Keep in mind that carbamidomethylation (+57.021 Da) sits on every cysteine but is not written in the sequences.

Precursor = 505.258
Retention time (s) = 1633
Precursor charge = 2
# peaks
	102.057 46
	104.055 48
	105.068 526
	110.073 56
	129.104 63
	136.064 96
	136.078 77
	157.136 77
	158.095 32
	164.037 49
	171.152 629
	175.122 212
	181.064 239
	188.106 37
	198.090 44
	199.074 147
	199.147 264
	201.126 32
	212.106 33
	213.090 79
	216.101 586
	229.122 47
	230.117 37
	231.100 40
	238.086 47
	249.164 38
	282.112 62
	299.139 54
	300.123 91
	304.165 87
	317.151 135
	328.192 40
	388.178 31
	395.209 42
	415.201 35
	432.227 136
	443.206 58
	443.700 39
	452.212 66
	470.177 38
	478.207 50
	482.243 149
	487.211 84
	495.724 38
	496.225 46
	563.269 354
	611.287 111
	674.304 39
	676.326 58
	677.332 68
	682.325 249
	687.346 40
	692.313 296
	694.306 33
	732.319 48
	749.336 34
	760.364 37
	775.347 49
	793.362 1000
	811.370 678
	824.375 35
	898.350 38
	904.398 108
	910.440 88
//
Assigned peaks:
ion	m/z
y1	175.122
y3	395.209
y4	482.243
y5	611.287
y6	682.325
y7	811.370
y8	910.440
b2	199.147
b3	328.192
y1-NH3	158.095
y7-H2O	793.362
a2	171.152
internal-VE-CO	201.126
internal-VE	229.122
imm. E	102.057
imm. Y	136.078
Peptide: VVEAESGYR
Chance of being right: 99%
Other contenders: none in contention
PTMs: none
Molecular formula: C43H68N12O16
Calculated mass: 1008.4876 Da
Intensity explained: 45%
Cleavages seen: 7 of 8
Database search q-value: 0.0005

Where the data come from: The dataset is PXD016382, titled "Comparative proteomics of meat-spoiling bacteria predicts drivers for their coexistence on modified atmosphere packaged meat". The proteins had been digested by trypsin. Spectra were acquired by HCD fragmentation; the instrument was Q Exactive HF-X.